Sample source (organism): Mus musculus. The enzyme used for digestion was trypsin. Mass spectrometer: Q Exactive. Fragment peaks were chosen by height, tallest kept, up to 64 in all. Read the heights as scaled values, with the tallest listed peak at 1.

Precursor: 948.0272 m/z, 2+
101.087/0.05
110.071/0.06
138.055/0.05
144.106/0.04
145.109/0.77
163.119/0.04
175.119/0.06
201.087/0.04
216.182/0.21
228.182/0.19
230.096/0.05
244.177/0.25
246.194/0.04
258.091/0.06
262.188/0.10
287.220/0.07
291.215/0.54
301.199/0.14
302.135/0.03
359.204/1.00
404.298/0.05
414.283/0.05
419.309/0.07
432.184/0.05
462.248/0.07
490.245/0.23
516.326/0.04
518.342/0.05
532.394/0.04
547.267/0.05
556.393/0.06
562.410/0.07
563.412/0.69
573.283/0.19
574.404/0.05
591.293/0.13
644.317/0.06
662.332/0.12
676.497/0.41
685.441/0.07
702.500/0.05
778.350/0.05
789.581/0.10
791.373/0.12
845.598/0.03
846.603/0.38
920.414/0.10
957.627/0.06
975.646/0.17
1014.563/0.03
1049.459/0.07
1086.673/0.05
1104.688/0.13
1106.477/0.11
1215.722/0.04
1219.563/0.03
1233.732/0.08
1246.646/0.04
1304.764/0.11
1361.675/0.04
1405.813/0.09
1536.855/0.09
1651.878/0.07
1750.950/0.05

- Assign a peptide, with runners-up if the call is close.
  (itraq4)-VN(deam)MTAEEEGLLK(itraq4)K(itraq4)
Chance of being right: 99%

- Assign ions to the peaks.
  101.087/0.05 [?]
110.071/0.06 [?]
138.055/0.05 [?]
144.106/0.04 [?]
145.109/0.77 [cleaved tag]
163.119/0.04 [?]
175.119/0.06 [?]
201.087/0.04 [int AE]
216.182/0.21 [a1]
228.182/0.19 [?]
230.096/0.05 [?]
244.177/0.25 [b1]
246.194/0.04 [?]
258.091/0.06 [?]
262.188/0.10 [?]
287.220/0.07 [?]
291.215/0.54 [y1]
301.199/0.14 [?]
302.135/0.03 [int TAE]
359.204/1.00 [b2]
404.298/0.05 [?]
414.283/0.05 [?]
419.309/0.07 [?]
432.184/0.05 [?]
462.248/0.07 [a3]
490.245/0.23 [b3]
516.326/0.04 [?]
518.342/0.05 [?]
532.394/0.04 [?]
547.267/0.05 [?]
556.393/0.06 [int GLLK(itraq4)]
562.410/0.07 [?]
563.412/0.69 [y2]
573.283/0.19 [b4-H2O]
574.404/0.05 [?]
591.293/0.13 [b4]
644.317/0.06 [b5-H2O]
662.332/0.12 [b5]
676.497/0.41 [y3]
685.441/0.07 [?]
702.500/0.05 [?]
778.350/0.05 [?]
789.581/0.10 [y4]
791.373/0.12 [b6]
845.598/0.03 [?]
846.603/0.38 [y5]
920.414/0.10 [b7]
957.627/0.06 [y6-H2O]
975.646/0.17 [y6]
1014.563/0.03 [?]
1049.459/0.07 [b8]
1086.673/0.05 [y7-H2O]
1104.688/0.13 [y7]
1106.477/0.11 [b9]
1215.722/0.04 [y8-H2O]
1219.563/0.03 [b10]
1233.732/0.08 [y8]
1246.646/0.04 [?]
1304.764/0.11 [y9]
1361.675/0.04 [?]
1405.813/0.09 [y10]
1536.855/0.09 [y11]
1651.878/0.07 [y12]
1750.950/0.05 [?]